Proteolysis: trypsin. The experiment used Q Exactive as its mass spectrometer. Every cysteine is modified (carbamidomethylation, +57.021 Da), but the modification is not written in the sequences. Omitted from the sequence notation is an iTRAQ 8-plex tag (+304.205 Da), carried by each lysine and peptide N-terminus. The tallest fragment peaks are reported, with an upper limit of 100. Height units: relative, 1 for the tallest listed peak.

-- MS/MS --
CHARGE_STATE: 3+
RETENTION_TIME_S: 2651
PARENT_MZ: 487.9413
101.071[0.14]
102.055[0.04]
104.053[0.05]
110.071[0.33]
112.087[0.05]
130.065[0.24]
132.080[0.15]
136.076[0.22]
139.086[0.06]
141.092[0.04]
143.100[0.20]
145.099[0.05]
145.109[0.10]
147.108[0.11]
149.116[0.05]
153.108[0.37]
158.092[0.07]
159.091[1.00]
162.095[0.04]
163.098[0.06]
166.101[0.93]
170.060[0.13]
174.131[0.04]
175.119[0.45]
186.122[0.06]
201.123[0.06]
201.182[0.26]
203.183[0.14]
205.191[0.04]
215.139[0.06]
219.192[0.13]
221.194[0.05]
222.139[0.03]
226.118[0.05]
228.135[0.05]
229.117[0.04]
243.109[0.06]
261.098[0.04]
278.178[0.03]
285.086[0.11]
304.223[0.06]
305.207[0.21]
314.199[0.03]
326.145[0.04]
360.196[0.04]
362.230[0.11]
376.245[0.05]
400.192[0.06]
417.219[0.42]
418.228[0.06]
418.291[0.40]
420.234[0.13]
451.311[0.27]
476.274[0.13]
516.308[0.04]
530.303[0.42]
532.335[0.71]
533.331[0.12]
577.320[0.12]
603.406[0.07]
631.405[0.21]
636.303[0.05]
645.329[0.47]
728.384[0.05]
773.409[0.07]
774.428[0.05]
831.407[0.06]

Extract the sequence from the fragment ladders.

Taking the precursor at m/z 487.9413 with its charge of 3+, we get a neutral mass of 1460.802 Da.

From the C-terminus, the y series, with water plus one proton (19.018) as its origin:
y1 175.119: +156.101 = R
y3 360.196: +185.077 = tentatively A + N, or G + Q, order unknown
y4 417.219: +57.023 = G
y5 530.303: +113.084 = L/I
y6 645.329: +115.026 = D
y7 831.407: +186.078 = W
The gap from the last y ion to the whole peptide (MH+) is 630.40, which corresponds to a gap (residues unknown)

The b-ion series, read from the N-terminus, with a start of 1.007 (one proton):
b1 418.291: +417.284 = L/I with the terminal +304.21
b2 532.335: +114.044 = N
b3 631.405: +99.070 = V

Partial sequence: LNVWDLG[gap 185.077]R. L is written for L/I.

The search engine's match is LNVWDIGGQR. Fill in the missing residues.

185.077: GQ, 185.080 by calculation
The whole peptide comes to 1460.804 Da, against 1460.802 measured.

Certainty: very strong
Peaks accounted for:
101.07: immonium Q
112.09: immonium R-NH3
158.09: y1-NH3
159.09: immonium W
175.12: y1
201.12: int. DI-CO
228.14: int. IGG
229.12: int. DI
243.11: int. GGQ
360.20: y3
400.19: y4-NH3
417.22: y4
418.29: b1
530.30: y5
532.34: b2
603.41: a3
631.41: b3
645.33: y6
831.41: y7